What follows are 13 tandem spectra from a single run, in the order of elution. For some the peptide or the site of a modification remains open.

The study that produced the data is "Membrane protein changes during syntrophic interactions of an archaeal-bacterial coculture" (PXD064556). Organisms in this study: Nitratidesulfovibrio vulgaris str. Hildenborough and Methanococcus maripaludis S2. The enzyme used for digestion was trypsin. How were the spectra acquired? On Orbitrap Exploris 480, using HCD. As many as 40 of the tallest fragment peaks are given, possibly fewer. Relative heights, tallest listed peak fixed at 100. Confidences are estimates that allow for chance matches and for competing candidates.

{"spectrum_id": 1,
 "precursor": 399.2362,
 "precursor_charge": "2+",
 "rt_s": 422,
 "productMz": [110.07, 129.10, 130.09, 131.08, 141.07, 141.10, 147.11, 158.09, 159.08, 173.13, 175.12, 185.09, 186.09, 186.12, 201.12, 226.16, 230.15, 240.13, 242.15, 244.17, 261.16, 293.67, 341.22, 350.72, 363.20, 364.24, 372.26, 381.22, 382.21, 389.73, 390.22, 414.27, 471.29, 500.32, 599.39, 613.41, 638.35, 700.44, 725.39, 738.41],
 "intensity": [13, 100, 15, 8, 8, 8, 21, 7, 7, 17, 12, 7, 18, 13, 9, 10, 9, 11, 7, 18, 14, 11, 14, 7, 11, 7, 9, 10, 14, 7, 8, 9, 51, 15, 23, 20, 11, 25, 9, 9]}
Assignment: unknown

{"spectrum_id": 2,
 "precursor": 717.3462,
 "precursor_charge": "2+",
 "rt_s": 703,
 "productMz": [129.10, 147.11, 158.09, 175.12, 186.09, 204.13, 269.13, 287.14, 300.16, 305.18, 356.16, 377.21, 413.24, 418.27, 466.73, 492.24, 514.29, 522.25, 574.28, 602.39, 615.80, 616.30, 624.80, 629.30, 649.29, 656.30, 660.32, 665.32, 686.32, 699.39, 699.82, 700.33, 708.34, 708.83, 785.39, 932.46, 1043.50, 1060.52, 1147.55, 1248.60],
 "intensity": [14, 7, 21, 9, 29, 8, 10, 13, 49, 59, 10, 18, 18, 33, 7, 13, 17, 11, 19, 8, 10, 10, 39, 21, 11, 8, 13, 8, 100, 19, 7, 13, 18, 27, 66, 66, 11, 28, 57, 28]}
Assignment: unknown

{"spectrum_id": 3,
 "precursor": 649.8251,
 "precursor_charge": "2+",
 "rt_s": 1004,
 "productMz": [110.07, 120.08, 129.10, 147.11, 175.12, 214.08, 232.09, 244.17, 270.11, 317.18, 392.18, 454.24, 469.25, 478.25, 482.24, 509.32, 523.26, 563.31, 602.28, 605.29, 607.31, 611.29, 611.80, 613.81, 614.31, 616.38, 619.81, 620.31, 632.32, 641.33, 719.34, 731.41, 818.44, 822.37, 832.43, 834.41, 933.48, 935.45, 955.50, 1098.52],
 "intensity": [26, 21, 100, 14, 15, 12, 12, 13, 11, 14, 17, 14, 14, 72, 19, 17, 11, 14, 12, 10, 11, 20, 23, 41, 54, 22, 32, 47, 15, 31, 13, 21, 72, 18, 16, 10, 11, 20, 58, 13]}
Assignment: no reliable match

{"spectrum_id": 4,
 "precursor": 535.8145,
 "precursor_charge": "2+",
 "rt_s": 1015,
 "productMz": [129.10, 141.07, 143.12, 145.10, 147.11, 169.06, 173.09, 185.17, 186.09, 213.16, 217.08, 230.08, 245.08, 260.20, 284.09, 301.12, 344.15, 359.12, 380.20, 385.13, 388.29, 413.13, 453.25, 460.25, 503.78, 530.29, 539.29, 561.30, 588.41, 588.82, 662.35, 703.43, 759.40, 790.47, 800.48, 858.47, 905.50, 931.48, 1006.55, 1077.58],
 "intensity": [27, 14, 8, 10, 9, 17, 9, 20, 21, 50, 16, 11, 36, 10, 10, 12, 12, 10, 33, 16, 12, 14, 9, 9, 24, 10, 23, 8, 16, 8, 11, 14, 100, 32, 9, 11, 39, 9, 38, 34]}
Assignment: VLVPTTPSTR
Posterior probability: 90%
Intensity explained: 31%
Bonds covered: 5 of 9
Stretches of unproven order: V1-L2, P7-R10
Peak labels: a2 185.17, b2 213.16, y7^2 380.20, y4 460.25, y5 561.30, y6 662.35, y7 759.40, y8 858.47
Another precursor seems to contribute: ANDEVATDSDSLKLK, charge 3, m/z 535.94; its peaks: y1 147.11, b2 186.09, y2 260.20, b3 301.12, y3 388.29, y5 588.41, y6 703.43, y7 790.47, y8 905.50, y9 1006.55, y10 1077.58

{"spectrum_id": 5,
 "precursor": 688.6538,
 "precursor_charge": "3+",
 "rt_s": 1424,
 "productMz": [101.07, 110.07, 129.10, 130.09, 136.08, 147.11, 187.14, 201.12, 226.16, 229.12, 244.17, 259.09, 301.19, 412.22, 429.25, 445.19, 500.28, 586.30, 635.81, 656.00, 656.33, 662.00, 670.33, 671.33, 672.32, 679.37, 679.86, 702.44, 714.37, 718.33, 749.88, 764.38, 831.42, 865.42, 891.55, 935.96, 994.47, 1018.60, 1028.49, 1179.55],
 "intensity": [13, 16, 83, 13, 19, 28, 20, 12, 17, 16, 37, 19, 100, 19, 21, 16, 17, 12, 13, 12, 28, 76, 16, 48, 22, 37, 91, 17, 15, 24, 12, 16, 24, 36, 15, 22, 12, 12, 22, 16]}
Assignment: none found

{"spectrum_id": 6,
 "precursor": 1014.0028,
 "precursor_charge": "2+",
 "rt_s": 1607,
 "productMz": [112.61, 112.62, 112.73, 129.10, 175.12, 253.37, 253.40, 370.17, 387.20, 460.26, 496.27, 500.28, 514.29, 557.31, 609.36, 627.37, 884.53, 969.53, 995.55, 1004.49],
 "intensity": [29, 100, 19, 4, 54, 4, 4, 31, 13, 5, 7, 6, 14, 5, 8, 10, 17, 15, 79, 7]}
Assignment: not identified

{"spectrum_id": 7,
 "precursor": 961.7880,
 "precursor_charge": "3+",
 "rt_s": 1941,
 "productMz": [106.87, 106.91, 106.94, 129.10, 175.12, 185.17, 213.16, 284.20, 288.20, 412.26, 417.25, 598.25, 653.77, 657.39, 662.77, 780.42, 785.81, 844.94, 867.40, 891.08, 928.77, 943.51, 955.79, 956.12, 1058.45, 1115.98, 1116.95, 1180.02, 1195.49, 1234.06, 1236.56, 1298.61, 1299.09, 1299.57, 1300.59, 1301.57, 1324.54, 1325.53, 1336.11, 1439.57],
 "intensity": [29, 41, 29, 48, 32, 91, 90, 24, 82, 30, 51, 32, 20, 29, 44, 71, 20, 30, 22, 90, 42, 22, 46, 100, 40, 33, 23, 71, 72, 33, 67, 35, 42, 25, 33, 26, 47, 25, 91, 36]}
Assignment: no confident match

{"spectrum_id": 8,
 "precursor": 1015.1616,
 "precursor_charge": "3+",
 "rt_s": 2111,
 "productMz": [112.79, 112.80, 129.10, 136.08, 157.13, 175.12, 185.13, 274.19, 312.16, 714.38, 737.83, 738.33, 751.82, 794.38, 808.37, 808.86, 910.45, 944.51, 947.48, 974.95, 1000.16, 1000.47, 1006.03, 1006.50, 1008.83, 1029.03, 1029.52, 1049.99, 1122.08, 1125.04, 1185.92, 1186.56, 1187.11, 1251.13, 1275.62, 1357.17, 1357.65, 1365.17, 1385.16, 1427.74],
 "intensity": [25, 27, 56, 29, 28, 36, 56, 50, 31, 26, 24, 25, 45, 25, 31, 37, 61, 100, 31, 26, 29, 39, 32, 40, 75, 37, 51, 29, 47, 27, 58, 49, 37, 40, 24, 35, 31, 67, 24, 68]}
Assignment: no confident match

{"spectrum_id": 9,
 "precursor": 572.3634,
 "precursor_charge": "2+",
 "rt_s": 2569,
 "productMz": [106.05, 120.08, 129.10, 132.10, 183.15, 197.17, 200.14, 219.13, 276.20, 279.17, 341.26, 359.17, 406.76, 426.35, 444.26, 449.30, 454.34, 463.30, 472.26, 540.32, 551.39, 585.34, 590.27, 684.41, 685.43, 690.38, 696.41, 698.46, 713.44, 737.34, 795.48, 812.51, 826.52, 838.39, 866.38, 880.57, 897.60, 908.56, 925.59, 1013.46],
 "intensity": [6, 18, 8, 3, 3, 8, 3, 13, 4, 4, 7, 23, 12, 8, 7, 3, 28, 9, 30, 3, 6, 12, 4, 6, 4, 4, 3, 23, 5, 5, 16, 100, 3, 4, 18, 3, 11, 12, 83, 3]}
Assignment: none found

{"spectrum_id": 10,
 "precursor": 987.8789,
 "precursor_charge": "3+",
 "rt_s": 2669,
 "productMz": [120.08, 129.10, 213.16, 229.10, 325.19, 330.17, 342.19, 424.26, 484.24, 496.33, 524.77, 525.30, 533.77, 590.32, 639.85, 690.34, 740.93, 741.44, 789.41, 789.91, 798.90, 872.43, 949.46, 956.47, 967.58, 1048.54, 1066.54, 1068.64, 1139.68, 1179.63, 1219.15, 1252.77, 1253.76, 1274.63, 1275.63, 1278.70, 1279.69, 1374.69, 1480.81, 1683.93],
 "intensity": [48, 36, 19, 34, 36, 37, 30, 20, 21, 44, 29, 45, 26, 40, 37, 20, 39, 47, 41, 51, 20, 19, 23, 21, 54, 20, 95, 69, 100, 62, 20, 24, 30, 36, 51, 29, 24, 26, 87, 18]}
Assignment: no confident match

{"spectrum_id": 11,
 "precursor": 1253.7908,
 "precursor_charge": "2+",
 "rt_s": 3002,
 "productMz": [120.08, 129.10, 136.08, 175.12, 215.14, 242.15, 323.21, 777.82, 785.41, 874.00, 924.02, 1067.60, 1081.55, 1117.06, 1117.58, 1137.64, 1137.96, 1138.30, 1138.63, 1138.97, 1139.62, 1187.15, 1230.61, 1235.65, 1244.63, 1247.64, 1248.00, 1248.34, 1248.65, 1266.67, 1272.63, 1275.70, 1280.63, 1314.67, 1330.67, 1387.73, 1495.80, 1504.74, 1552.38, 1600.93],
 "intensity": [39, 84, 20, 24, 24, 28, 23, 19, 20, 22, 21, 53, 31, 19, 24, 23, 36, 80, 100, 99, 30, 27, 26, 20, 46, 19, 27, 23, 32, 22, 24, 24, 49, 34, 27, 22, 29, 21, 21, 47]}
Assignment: unknown

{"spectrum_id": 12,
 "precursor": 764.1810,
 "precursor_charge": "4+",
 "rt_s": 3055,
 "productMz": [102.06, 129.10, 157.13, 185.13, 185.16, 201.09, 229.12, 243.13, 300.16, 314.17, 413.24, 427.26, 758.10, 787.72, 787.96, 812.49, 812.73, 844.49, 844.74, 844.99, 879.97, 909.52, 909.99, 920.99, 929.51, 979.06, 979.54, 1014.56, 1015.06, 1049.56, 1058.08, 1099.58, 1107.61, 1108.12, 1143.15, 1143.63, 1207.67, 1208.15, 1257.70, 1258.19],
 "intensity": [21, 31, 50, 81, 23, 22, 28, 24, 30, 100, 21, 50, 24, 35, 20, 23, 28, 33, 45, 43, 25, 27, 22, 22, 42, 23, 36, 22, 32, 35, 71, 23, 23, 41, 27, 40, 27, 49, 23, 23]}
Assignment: no peptide assigned

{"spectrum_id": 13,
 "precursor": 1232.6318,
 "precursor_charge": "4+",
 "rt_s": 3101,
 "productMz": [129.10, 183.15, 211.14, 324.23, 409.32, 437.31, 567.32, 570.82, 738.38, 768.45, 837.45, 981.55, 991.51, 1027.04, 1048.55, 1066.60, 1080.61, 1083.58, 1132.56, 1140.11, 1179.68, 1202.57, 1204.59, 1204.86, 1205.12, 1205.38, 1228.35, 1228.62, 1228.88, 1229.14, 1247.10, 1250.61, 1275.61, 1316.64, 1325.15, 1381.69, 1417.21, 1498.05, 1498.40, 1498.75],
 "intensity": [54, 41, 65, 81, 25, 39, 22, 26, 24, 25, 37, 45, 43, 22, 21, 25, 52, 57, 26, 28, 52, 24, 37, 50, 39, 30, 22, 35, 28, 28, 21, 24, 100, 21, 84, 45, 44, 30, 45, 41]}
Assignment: not identified